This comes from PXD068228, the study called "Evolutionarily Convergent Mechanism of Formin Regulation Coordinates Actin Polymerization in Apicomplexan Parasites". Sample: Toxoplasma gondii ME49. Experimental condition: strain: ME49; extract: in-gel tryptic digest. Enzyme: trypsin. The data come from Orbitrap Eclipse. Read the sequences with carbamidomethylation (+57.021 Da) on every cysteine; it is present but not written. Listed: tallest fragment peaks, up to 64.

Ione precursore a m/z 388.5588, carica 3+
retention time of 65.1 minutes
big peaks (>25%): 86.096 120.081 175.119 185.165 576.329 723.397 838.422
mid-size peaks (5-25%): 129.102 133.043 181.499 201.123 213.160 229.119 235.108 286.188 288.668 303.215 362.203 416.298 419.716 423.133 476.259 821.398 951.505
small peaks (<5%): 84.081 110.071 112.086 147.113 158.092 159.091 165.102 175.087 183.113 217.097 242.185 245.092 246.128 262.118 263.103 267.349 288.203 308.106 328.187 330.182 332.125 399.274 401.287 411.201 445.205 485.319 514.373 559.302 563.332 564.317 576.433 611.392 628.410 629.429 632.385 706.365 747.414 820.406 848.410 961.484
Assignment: IVIDFCLKR
Match confidence: 99%
Also possible: none
Modifications: only the fixed ones; Chemical formula: C53H90N14O13S; Theoretical neutral mass: 1162.6533 Da; Precursor mass error: +1.1 ppm; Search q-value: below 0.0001; From protein: Helicase associated domain (Ha2) protein (TGME49_318440, A0A125YMN8); Species: Toxoplasma gondii
Peak assignments: {"838.422": "y6", "86.096": "immonium L/I", "185.165": "a2", "723.397": "y5", "576.329": "y4", "120.081": "immonium F", "175.119": "y1", "362.203": "y5^2+", "416.298": "y3", "419.716": "y6^2+", "235.108": "int(DF-CO)", "213.160": "b2", "229.119": "int(ID)", "201.123": "int(ID-CO)", "303.215": "y2", "288.668": "y4^2+", "951.505": "y7", "476.259": "y7^2+", "821.398": "y6-NH3", "423.133": "int(DFC)", "133.043": "immonium C(cam)", "286.188": "y2-NH3", "820.406": "y6-H2O", "399.274": "y3-NH3", "706.365": "y5-NH3", "559.302": "y4-NH3", "308.106": "int(FC)", "328.187": "int(VID)", "84.081": "immonium K-NH3", "158.092": "y1-NH3", "263.103": "int(DF)", "242.185": "int(LK)", "411.201": "y6-NH3^2+", "112.086": "immonium R-NH3"}